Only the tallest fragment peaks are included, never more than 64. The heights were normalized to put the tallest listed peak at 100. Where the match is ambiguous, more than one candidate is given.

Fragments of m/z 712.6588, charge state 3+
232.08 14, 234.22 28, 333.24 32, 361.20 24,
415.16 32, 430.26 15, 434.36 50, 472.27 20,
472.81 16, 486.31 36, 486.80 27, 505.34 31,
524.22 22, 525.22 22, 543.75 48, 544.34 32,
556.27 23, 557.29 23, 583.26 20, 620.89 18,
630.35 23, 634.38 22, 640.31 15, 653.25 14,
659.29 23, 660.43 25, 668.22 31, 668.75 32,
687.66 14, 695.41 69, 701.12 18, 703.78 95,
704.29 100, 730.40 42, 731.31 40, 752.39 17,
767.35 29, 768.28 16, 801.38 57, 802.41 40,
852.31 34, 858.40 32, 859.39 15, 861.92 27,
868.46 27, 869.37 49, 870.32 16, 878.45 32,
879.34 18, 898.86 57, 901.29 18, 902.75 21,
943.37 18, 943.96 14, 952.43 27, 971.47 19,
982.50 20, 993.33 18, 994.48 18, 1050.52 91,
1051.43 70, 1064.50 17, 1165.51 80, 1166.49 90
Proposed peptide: GNKDPFAAGLDGDDEEATVSK (0.99)
PTMs: none
Theoretical neutral mass: 2134.9655 Da
Precursor mass error: -5.1 ppm
Matched intensity: 48%
Measured neutral mass: 2134.955 Da
Order not shown by the fragments: G1-D4, P5-A7, D14-E15, S20-K21
Annotation: y2 = 234.22; y3 = 333.24; y4 = 434.36; y5 = 505.34; y6 = 634.38; y8 = 878.45; y9 = 993.33; y10 = 1050.52; y11 = 1165.51; y11^2 = 583.26; y13^2 = 668.75; y14^2 = 704.29; b4 = 415.16; b7 = 730.40; b8 = 801.38; b9 = 858.40; b10 = 971.47; b10^2 = 486.31; b11^2 = 543.75; b17^2 = 852.31; b18^2 = 902.75; b13-H2O^2 = 620.89; b6 or y13-H2O^2 = 659.29; b9 isotope = 859.39; y8 isotope = 879.34; y10 isotope = 1051.43

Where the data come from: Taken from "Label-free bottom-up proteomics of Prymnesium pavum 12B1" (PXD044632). The analysed material came from Prymnesium parvum. Experimental condition: strain: 12B1; material: lyophilized cell pellet; extract: tryptic peptides (urea/SDS lysate). Digestion was done with trypsin. Instrument: Orbitrap Fusion; fragmentation: CID. Low-resolution MS/MS; allow 0.5 m/z on fragment masses.